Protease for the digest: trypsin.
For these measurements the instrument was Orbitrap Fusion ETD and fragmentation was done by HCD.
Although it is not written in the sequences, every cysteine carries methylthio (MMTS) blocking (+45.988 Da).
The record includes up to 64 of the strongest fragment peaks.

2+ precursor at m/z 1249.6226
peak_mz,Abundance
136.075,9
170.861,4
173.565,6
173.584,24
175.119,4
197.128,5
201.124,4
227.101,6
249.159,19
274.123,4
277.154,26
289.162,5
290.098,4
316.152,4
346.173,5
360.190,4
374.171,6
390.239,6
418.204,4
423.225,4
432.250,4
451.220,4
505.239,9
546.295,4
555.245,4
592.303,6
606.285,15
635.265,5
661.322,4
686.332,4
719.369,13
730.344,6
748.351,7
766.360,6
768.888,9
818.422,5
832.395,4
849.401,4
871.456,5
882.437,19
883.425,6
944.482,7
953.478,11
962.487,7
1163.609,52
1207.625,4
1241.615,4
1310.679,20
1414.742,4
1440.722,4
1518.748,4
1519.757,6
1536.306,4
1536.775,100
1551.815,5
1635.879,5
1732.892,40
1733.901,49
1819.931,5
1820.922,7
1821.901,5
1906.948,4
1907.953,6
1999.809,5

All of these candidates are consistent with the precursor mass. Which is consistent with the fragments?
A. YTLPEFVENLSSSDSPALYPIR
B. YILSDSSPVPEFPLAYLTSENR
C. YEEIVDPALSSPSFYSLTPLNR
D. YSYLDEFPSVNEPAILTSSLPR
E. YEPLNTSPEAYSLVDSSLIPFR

(B)
Matched fragment ions of the b and y series: 2 for A, 21 for B, 2 for C, 1 for D and 1 for E.

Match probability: 99%
Interpreted peaks:
y1: 175.12
y2: 289.16
y3: 418.20
y4: 505.24
y5: 606.29
y6: 719.37
y7: 882.44
y8: 953.48
y10: 1163.61
y11: 1310.68
y13: 1536.78
y13^2: 768.89
y14^2: 818.42
y15: 1732.89
y16: 1819.93
y17: 1906.95
b2: 277.15
b3: 390.24
b5: 592.30
b7: 766.36
b9: 962.49
y13-18: 1518.75
y13-17: 1519.76
b6-18: 661.32
b7-18: 748.35
b9-18: 944.48
a2: 249.16
int(PV): 197.13
int(LS): 201.12
int(PE): 227.10
int(SDS): 290.10
int(LSD): 316.15
int(PEF): 374.17
int(PVPE): 423.23
imm Y: 136.08
y15 13C: 1733.90
y16 13C: 1820.92
y17 13C: 1907.95